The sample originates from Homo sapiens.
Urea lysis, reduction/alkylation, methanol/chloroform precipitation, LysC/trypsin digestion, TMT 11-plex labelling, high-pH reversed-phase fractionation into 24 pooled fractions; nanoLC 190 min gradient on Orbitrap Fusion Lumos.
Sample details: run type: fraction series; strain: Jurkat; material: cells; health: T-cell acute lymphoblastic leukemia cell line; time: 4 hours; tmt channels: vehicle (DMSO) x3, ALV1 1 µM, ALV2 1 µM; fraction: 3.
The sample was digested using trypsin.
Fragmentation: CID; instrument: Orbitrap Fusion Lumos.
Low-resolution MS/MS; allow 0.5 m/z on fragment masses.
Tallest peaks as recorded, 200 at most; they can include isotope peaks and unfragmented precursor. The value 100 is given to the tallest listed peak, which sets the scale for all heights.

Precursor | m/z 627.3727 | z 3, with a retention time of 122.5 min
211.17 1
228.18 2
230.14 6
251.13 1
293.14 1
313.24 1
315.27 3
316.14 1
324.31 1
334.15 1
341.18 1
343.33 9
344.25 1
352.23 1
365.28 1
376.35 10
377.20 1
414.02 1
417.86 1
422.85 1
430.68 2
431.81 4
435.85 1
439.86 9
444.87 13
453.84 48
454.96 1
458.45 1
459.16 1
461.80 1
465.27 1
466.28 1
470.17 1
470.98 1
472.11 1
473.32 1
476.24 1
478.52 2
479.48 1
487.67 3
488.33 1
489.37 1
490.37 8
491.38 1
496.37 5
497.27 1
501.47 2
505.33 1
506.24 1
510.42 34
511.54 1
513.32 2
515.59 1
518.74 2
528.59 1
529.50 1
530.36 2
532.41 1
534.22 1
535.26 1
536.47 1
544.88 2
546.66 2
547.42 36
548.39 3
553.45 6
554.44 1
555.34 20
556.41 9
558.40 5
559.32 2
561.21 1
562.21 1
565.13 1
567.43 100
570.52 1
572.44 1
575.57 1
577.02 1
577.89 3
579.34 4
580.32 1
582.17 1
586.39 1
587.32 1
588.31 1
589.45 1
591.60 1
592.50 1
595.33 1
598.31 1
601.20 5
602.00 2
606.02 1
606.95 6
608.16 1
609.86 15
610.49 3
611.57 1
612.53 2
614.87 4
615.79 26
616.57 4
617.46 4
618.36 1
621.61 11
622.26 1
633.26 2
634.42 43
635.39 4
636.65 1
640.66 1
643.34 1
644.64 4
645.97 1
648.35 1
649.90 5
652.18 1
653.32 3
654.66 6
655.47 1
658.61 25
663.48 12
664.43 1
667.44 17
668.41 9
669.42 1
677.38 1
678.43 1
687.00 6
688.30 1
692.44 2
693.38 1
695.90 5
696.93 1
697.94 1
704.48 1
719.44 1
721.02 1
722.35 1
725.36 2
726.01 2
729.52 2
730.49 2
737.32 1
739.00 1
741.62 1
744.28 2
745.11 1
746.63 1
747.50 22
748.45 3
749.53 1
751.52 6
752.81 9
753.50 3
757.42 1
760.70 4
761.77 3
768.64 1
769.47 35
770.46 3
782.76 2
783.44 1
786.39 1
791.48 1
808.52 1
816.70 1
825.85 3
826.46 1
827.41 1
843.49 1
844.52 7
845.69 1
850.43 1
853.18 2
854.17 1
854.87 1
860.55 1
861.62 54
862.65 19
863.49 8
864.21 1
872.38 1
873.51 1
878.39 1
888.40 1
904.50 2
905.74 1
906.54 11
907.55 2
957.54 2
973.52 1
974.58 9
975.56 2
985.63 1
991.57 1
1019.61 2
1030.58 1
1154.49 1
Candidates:
#1 [+229.1629]-LPN[+0.9840]LTHLNLSGNK[+229.1629]: near certain, 98%
PTMs: a TMT 6/10/11-plex tag on the N-terminus, deamidation on N3 and a TMT 6/10/11-plex tag on K13
Chemical formula: C78[13C]8H144N20[15N]2O24
Theoretical neutral mass: 1879.0933 Da
Precursor error: +1.6 ppm
Explained intensity: 66%
Protein: Acidic leucine-rich nuclear phosphoprotein 32 family member B (ANP32B, Q92688)
Position in protein: 87-99
Fragment matches: 567.43 is b8++ | 861.62 is y6 | 453.84 is b6++ | 634.42 is y4 | 547.42 is y3 | 769.47 is b5 or y12++ | 510.42 is b7++ | 658.61 is b10-H2O++ | 747.50 is y5 | 555.34 is b3 | 862.65 is y6 isotope | 667.44 is b10++ | 444.87 is b6-H2O++ | 663.48 is y10++ | 621.61 is precursor-H2O+++ | 906.54 is b6 | 376.35 is y1 | 752.81 is b12++ | 343.33 is b1 | 974.58 is y7 | 490.37 is y2 | 844.52 is y6-NH3 | 606.95 is y9++ | 751.52 is b5-H2O | 695.90 is b11++ | 635.39 is y4 isotope | 748.45 is y5 isotope | 548.39 is y3 isotope | 315.27 is a1 | 1019.61 is b7 | 530.36 is y3-NH3 | 907.55 is b6 isotope | 975.56 is y7 isotope | 377.20 is y1 isotope | 491.38 is y2 isotope | 845.69 is y6-NH3 isotope